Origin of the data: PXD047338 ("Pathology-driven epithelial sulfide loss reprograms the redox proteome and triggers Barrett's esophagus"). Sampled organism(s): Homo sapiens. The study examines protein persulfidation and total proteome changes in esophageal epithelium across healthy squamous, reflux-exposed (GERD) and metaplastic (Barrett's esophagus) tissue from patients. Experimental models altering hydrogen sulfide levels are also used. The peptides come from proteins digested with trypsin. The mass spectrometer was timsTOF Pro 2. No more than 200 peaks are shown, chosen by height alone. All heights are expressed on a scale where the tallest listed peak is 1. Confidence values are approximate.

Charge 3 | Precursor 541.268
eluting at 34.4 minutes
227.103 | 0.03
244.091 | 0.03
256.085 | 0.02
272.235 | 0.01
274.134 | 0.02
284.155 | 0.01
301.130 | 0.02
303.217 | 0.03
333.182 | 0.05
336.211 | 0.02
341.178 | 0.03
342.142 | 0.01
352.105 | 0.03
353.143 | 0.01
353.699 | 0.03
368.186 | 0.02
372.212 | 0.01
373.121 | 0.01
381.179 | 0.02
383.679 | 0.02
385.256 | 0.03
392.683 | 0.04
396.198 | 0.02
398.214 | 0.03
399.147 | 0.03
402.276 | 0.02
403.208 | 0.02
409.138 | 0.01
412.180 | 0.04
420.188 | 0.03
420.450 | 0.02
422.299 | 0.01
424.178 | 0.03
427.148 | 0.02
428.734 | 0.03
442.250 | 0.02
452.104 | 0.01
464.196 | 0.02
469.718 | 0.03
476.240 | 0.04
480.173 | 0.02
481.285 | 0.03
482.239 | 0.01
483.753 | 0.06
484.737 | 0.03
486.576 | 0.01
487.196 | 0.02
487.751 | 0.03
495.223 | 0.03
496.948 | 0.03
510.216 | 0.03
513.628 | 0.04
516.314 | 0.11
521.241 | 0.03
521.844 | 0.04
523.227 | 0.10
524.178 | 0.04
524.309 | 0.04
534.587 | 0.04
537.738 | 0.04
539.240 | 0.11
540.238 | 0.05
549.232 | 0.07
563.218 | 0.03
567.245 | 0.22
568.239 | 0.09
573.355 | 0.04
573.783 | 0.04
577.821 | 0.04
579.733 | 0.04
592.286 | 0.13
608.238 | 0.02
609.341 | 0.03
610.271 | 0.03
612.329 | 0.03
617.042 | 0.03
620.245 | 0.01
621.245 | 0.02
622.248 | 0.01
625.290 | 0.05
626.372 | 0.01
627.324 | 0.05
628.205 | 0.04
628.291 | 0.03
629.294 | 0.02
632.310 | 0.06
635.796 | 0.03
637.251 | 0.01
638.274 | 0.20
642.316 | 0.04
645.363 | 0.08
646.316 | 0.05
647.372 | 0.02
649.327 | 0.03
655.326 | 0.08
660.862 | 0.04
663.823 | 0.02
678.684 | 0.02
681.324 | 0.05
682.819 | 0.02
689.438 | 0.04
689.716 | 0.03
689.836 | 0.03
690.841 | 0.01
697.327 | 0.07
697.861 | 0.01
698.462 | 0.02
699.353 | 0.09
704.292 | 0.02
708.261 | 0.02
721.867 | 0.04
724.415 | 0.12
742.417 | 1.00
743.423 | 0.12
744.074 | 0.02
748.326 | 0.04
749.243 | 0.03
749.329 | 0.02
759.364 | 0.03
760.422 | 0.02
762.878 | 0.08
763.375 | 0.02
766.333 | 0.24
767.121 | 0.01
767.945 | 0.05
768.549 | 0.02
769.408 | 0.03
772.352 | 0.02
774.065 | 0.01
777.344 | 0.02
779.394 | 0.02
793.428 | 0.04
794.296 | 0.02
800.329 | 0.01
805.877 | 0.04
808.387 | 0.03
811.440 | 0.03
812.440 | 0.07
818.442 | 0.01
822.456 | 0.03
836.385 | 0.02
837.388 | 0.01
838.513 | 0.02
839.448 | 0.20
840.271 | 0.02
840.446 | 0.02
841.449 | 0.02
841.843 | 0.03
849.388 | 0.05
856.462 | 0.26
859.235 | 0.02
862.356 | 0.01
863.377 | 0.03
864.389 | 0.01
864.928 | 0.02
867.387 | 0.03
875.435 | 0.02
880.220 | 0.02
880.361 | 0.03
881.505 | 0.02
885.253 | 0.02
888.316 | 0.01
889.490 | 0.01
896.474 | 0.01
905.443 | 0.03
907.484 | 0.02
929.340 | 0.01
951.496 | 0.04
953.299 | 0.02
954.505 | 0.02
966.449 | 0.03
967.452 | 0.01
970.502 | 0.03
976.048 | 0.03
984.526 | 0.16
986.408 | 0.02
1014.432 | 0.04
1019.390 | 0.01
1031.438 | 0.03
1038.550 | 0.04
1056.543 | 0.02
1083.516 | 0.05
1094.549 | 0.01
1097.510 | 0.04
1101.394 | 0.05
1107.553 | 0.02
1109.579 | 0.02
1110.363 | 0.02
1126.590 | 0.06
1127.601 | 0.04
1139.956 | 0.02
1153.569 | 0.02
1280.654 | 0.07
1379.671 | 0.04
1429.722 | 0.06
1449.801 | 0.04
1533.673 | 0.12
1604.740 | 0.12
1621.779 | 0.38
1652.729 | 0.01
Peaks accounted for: [(303.217, "y2 +KR"), (402.276, "y3 +V"), (516.314, "y4 +N"), (645.363, "y5 +E"), (742.417, "y6 +P"), (856.462, "y7 +N"), (428.734, "y7^2"), (984.526, "y8 +Q"), (1126.590, "y10 +AA"), (612.329, "y11^2 +P"), (1280.654, "y12 +G"), (762.878, "y14^2 +ED"), (227.103, "b2 +PE"), (399.147, "b4 +DG"), (567.245, "b6 +PA"), (638.274, "b7 +A"), (766.333, "b8 +Q"), (880.361, "b9 +N"), (385.256, "y3-17"), (724.415, "y6-18"), (839.448, "y7-17"), (483.753, "y8-18^2"), (1038.550, "y9-17"), (1109.579, "y10-17"), (689.836, "y13-17^2"), (549.232, "b6-18"), (748.326, "b8-18"), (862.356, "b9-18"), (1621.779, "parent"), (244.091, "int EN"), (743.423, "y6 M+1"), (749.329, "b8-18 M+1"), (763.375, "y14^2 M+1"), (840.446, "y7-17 M+1"), (841.449, "y7-17 M+2"), (1127.601, "y10 M+1")]
Sequences that fit:
1) PEDGPAAQNPENVKR (confidence 0.99)
Monoisotopic mass: 1620.7856 Da | Matched intensity: 44% | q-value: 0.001 | Protein's organism: Homo sapiens | Precursor neutral mass: 1620.782 Da | Termini: one end was not made by the enzyme